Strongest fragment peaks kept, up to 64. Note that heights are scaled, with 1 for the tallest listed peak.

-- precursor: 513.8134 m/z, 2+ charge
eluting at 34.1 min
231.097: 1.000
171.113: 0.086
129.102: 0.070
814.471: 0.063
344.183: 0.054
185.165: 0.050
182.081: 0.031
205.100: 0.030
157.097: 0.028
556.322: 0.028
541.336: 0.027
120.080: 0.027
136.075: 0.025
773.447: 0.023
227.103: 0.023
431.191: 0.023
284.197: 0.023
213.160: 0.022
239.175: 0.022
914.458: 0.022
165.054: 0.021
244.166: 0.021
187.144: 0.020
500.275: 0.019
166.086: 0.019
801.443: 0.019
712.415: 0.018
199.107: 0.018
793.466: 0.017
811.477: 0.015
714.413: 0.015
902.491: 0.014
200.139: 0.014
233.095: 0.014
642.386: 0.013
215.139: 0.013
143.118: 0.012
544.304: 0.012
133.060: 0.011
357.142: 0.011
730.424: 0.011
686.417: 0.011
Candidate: VLTATPVTPK (confidence 0.70)
Measured neutral mass: 1025.612 Da
Annotation: {"y2": 244.17, "y5": 541.34, "y6": 642.39, "y8": 814.47, "b2": 213.16, "y1-H2O": 129.10, "a2": 185.17}

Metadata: Sample origin: Homo sapiens. enzyme=chymotrypsin. Measured on Orbitrap Eclipse (HCD).